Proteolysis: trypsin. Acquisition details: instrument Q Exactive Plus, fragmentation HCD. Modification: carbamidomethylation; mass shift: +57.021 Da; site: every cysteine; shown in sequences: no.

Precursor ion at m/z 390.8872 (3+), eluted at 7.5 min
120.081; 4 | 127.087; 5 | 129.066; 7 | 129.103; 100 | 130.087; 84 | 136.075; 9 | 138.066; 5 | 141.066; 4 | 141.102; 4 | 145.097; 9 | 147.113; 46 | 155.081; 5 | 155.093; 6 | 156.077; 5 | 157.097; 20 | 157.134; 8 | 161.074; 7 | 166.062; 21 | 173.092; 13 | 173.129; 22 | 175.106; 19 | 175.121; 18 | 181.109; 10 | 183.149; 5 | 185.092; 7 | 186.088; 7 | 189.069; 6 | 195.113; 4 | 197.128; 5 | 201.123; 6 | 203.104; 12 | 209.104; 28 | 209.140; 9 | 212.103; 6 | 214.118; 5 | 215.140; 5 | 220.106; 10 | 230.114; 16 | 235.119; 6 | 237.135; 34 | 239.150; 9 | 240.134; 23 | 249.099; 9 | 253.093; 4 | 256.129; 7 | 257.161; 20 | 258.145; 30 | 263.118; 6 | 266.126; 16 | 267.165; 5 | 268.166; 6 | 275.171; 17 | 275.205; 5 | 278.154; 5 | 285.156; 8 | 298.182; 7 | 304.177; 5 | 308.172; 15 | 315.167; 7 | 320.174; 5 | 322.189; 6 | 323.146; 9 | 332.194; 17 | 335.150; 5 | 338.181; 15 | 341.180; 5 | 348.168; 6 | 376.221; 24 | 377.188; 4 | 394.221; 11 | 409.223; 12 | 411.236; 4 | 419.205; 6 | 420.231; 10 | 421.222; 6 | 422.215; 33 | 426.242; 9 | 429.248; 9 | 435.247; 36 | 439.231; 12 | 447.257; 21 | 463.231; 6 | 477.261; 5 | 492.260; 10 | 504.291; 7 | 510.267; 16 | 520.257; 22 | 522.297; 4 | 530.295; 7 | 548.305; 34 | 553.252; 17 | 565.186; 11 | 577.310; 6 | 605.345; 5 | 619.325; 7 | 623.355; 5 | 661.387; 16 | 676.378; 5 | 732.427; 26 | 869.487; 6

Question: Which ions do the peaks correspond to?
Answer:
129.10: y1-H2O
130.09: y1-NH3
147.11: y1
175.11: a2
185.09: b2-H2O
203.10: b2
257.16: y2-H2O
258.15: y2-NH3
275.17: y2
308.17: int. VHA
320.17: int. TVH-H2O
322.19: int. HAI
338.18: int. TVH
376.22: y3
409.22: int. TVHA
411.24: a4
421.22: b4-H2O
426.24: y8-H2O^2
429.25: y4-H2O
435.25: y8^2
439.23: b4
447.26: y4
492.26: b5-H2O
510.27: b5
530.30: y5-H2O
548.31: y5
605.35: b6-H2O
623.36: b6
661.39: y6
732.43: y7
869.49: y8

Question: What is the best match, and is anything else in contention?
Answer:
1. TTVHAITATQK (confidence 99%)

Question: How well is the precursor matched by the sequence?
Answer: We calculate m/z 390.8874, so the error is -0.6 ppm.

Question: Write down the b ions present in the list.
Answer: b2, b4, b5 and b6.